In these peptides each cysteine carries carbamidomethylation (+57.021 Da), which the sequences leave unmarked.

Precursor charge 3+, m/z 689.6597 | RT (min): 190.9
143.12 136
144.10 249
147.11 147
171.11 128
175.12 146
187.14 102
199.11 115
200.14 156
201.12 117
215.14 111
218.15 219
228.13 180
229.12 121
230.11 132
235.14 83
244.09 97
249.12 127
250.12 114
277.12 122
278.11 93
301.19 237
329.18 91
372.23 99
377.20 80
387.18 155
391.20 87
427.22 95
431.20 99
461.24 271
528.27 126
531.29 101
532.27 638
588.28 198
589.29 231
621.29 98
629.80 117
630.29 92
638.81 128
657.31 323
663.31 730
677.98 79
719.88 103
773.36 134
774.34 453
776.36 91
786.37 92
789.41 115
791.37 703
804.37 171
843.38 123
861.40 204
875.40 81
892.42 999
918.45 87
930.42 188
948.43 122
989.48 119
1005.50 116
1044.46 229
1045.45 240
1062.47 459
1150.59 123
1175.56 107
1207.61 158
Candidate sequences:
1. TPTLDEFGSNLTQMANEAK (favoured)
2. PTTLDEFGSNLTQMANEAK (outside chance)
These differ by one swap of neighbours.
Measured neutral mass: 2065.957 Da
Identified fragments (first sequence):
143.12 136 none
144.10 249 none
147.11 147 y1
171.11 128 a2
175.12 146 none
187.14 102 int. TL-CO
199.11 115 b2
200.14 156 y2-H2O
201.12 117 y2-NH3
215.14 111 int. TL
218.15 219 y2
228.13 180 int. NL
229.12 121 int. LD
230.11 132 int. TQ
235.14 83 none
244.09 97 int. NE
249.12 127 int. EF-CO
250.12 114 none
277.12 122 int. EF
278.11 93 none
301.19 237 none
329.18 91 y3-H2O
372.23 99 none
377.20 80 none
387.18 155 y7-H2O^2
391.20 87 none
427.22 95 int. PTLD
431.20 99 none
461.24 271 y4
528.27 126 b5
531.29 101 none
532.27 638 y5
588.28 198 none
589.29 231 none
621.29 98 none
629.80 117 none
630.29 92 none
638.81 128 none
657.31 323 b6
663.31 730 y6
677.98 79 none
719.88 103 none
773.36 134 y7-H2O
774.34 453 y7-NH3
776.36 91 none
786.37 92 b7-H2O
789.41 115 none
791.37 703 y7
804.37 171 b7
843.38 123 b8-H2O
861.40 204 b8
875.40 81 none
892.42 999 y8
918.45 87 none
930.42 188 b9-H2O
948.43 122 b9
989.48 119 none
1005.50 116 y9
1044.46 229 b10-H2O
1045.45 240 b10-NH3
1062.47 459 b10
1150.59 123 none
1175.56 107 b11
1207.61 158 none

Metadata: The digesting enzyme was trypsin. Instrument: Q Exactive, HCD.